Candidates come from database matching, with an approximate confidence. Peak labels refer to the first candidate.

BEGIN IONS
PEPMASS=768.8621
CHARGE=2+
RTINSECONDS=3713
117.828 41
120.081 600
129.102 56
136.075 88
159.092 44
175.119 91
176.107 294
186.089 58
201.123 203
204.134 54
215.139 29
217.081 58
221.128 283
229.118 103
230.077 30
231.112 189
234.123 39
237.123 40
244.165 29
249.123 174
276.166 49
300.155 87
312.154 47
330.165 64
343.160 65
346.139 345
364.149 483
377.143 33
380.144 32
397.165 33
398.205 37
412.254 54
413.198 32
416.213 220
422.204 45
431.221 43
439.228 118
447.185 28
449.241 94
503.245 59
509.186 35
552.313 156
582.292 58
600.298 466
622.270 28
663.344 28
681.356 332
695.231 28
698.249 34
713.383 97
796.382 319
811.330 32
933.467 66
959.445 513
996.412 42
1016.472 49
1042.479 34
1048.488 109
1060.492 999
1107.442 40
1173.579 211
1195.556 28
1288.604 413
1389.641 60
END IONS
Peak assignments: 1060.492 (y8); 120.081 (F immonium); 959.445 (y7); 364.149 (b3); 1288.604 (y10); 346.139 (b3-H2O); 681.356 (y5); 796.382 (y6); 221.128 (a2); 1173.579 (y9); 201.123 (internal-DI-CO); 231.112 (b2-H2O); 249.123 (b2); 552.313 (y4); 439.228 (y3); 229.118 (internal-DI); 175.119 (y1); 136.075 (Y immonium); 330.165 (internal-TDI); 1389.641 (y11); 217.081 (internal-TD); 276.166 (y2); 312.154 (internal-TDI-H2O); 422.204 (y3-NH3); 509.186 (internal-TYDE); 1042.479 (y8-H2O); 380.144 (internal-TYD); 215.139 (internal-IT); 663.344 (y5-H2O)
Best candidate: FTDITYDEIYTR 0.99
Chemical formula: C70H101N15O24
Calculated monoisotopic mass: 1535.7144 Da
Bond coverage: 11 of 11
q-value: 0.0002
Protein match: UMP kinase (pyrH, D8DVU3)
Measured neutral mass: 1535.710 Da
Residues whose order the peaks leave open: none

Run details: Sample source (organism): Segatella baroniae B14. Recorded for this sample: strain: B14; material: cells; medium: M2-B. Proteins were subjected to digestion with trypsin. The mass spectrometer used was Q Exactive HF, with HCD as the fragmentation method.